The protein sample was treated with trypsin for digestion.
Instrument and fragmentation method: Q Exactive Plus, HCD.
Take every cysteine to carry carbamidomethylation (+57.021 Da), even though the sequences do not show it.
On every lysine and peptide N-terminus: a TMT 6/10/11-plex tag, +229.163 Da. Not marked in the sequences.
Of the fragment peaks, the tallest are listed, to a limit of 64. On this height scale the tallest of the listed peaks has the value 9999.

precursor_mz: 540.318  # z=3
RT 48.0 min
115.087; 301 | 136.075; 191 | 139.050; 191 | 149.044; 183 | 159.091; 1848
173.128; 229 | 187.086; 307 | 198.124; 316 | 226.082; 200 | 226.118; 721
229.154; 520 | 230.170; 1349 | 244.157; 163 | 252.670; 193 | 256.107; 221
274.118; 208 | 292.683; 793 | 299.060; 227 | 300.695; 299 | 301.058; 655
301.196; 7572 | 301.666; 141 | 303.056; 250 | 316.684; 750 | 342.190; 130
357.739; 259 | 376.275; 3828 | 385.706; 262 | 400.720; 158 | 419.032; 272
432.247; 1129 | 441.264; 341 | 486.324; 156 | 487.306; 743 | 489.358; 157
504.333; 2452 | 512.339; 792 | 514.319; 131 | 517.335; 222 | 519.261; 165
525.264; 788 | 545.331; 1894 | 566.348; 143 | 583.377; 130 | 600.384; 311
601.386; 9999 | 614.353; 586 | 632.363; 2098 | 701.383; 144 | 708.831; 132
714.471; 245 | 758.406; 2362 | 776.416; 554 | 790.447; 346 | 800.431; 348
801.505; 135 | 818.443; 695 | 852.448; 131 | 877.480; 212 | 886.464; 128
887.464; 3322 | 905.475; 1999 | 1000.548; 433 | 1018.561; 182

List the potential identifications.
AMISWSLPQK
Est. probability: 99%

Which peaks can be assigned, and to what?
376.28 -> y1; 504.33 -> y2; 252.67 -> y2^2; 601.39 -> y3; 301.20 -> y3^2; 714.47 -> y4; 357.74 -> y4^2; 801.51 -> y5; 432.25 -> b2; 545.33 -> b3; 632.36 -> b4; 818.44 -> b5; 905.48 -> b6; 1018.56 -> b7; 486.32 -> y2-H2O; 487.31 -> y2-NH3; 244.16 -> y2-NH3^2; 583.38 -> y3-H2O; 292.68 -> y3-NH3^2; 614.35 -> b4-H2O; 800.43 -> b5-H2O; 887.46 -> b6-H2O; 1000.55 -> b7-H2O; 517.34 -> a3; 790.45 -> a5; 877.48 -> a6; 198.12 -> int PQ-CO; 226.12 -> int PQ; 256.11 -> int SW-H2O; 274.12 -> int SW; 159.09 -> imm(W); 230.17 -> whole tag

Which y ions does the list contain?
y1, y2, y3, y4 and y5.